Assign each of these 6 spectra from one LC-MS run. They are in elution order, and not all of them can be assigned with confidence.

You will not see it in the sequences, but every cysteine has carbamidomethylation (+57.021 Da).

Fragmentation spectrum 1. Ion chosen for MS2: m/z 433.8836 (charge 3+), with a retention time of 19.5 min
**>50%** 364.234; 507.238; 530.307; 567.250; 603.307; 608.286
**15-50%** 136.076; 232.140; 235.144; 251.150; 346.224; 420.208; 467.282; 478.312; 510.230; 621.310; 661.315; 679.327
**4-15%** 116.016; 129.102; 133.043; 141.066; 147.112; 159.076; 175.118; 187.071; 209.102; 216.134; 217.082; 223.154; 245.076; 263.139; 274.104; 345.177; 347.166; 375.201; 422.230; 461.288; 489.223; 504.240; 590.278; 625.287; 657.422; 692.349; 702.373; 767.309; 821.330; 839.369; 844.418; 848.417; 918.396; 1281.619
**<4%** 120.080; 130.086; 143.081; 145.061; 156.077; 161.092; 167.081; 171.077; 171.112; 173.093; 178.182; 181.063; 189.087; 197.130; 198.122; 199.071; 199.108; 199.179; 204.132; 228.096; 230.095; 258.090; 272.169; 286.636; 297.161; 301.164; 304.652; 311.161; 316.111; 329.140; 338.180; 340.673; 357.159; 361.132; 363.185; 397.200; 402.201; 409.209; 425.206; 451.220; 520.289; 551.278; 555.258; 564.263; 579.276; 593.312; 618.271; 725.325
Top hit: HLIPCATSGESK, probability 0.99
Peak assignments: 129.102 = y1-H2O | 130.086 = y1-NH3 | 133.043 = immonium C(cam) | 145.061 = int SG | 147.112 = y1 | 159.076 = int GE-CO | 161.092 = int TS-CO | 171.077 = int TS-H2O | 173.093 = y3-H2O^2 | 187.071 = int GE | 189.087 = int TS | 199.071 = int ES-H2O | 216.134 = y2-H2O | 217.082 = int ES | 223.154 = a2 | 230.095 = int PC-CO | 251.150 = b2 | 258.090 = int PC | 274.104 = int SGE | 304.652 = y6^2 | 311.161 = b5^2 | 345.177 = y3-H2O | 346.224 = b3-H2O | 361.132 = int SGES | 363.185 = y3 | 364.234 = b3 | 397.200 = b7^2 | 402.201 = y4-H2O | 420.208 = y4 | 461.288 = b4 | 489.223 = y5-H2O | 507.238 = y5 | 590.278 = y6-H2O | 603.307 = b5-H2O | 608.286 = y6 | 621.310 = b5 | 661.315 = y7-H2O | 679.327 = y7 | 692.349 = b6 | 821.330 = y8-H2O | 839.369 = y8 | 918.396 = y9-H2O

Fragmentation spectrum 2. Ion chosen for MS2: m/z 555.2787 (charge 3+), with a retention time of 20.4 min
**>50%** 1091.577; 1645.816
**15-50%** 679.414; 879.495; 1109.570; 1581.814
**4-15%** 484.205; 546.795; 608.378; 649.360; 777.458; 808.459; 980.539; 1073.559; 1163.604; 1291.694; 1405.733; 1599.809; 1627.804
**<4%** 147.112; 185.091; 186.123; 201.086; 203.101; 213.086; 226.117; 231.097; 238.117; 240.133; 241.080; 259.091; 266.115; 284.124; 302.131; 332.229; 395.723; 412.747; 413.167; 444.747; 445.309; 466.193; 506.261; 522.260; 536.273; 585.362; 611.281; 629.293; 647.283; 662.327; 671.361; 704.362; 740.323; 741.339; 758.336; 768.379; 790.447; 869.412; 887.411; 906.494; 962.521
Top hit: EENKGAEEKLEM[+15.9949]IK, probability 0.90
Peak assignments: 147.112 = y1 | 231.097 = a2 | 241.080 = b2-H2O | 259.091 = b2 | 444.747 = y7-H2O^2 | 484.205 = b4-NH3 | 536.273 = y4 | 585.362 = y5-CH4SO | 611.281 = b6-H2O | 629.293 = b6 | 649.360 = y5 | 740.323 = b7-H2O | 758.336 = b7 | 777.458 = y6 | 906.494 = y7 | 1163.604 = y10 | 1291.694 = y11 | 1405.733 = y12
Apparently also in the isolation window: ETAEAYLGKK, 2+, precursor 555.30. Ions: 332.229 = y3 | 608.378 = y5 | 679.414 = y6 | 808.459 = y7 | 879.495 = y8 | 980.539 = y9

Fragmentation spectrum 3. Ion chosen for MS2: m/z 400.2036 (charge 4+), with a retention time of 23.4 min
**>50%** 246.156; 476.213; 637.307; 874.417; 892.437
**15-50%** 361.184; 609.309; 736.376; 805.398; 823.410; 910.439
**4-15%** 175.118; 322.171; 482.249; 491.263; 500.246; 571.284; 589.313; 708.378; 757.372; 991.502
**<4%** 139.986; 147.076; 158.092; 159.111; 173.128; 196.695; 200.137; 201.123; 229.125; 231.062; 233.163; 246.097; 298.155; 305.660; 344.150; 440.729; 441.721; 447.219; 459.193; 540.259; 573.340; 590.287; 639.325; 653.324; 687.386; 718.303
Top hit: VREDHVSSVLDDAR, probability 0.99
Peak assignments: 158.092 = y1-NH3 | 175.118 = y1 | 229.125 = y2-NH3 | 231.062 = int DD | 246.156 = y2 | 361.184 = y3 | 476.213 = y4 | 500.246 = b4 | 571.284 = y5-H2O | 609.309 = a5 | 637.307 = b5 | 708.378 = a6 | 736.376 = b6 | 757.372 = y7-H2O | 805.398 = b7-H2O | 823.410 = b7 | 892.437 = b8-H2O | 910.439 = b8 | 991.502 = b9-H2O

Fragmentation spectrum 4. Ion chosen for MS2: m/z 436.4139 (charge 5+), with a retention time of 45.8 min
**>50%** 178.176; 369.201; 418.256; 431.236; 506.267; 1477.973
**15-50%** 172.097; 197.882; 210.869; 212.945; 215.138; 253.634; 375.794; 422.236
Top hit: EM[+15.9949]HLQFDASELEIIHHGR, probability 0.60
Peak assignments: 253.634 = y4^2 | 369.201 = y3 | 422.236 = y7-H2O^2 | 431.236 = y7^2 | 506.267 = y4

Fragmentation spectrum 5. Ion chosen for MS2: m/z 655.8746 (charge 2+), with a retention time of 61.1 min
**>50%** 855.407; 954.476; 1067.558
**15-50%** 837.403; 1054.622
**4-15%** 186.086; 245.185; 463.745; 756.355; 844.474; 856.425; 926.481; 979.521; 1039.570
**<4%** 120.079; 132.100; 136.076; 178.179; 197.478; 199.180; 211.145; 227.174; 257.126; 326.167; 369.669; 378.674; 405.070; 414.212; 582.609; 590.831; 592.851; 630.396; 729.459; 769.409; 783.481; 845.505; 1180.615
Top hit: NAAPLDVASILAR, probability 0.90
Peak assignments: 186.086 = b2 | 257.126 = b3 | 630.396 = y6 | 729.459 = y7 | 844.474 = y8 | 1054.622 = y10

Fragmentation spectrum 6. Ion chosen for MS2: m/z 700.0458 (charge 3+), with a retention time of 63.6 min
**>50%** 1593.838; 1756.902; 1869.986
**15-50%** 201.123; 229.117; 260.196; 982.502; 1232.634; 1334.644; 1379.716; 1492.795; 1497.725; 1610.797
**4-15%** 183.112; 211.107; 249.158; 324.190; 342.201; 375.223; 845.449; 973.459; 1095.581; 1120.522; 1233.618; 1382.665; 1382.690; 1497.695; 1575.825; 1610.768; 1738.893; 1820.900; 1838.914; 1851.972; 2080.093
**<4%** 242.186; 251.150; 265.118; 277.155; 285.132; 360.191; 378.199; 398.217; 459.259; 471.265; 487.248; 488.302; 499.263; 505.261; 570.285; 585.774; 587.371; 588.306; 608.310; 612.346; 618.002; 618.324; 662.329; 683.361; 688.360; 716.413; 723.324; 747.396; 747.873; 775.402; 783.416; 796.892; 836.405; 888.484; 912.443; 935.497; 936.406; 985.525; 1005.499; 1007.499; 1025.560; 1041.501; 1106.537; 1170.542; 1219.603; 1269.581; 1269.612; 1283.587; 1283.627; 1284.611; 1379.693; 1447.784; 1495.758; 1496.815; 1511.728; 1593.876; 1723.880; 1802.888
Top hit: EVLYTLFHLHEEVIDIK, probability 0.99
Peak assignments: 201.123 = a2 | 211.107 = b2-H2O | 229.117 = b2 | 260.196 = y2 | 285.132 = int FH | 324.190 = b3-H2O | 342.201 = b3 | 360.191 = int LYT-H2O | 375.223 = y3 | 378.199 = int LYT | 398.217 = int LFH | 487.248 = b4-H2O | 488.302 = y4 | 499.263 = int TLFH | 505.261 = b4 | 587.371 = y5 | 588.306 = b5-H2O | 608.310 = y10-NH3^2 | 618.324 = b10-H2O^2 | 716.413 = y6 | 796.892 = b13-H2O^2 | 845.449 = y7 | 935.497 = y15^2 | 982.502 = y8 | 1095.581 = y9 | 1232.634 = y10 | 1379.716 = y11 | 1382.690 = b11 | 1492.795 = y12 | 1511.728 = b12 | 1575.825 = y13-H2O | 1593.876 = y13 | 1610.797 = b13 | 1723.880 = b14 | 1738.893 = y14-H2O | 1756.902 = y14 | 1820.900 = b15-H2O | 1838.914 = b15 | 1851.972 = y15-H2O | 1869.986 = y15

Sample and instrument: In terms of species, the sample is from Drosophila melanogaster. Recorded for this sample: strain: S2 cells; material: nuclear extract; extract: immunoprecipitation eluate. Protein digestion was performed with trypsin. Tandem mass spectra were obtained on Orbitrap Fusion Lumos.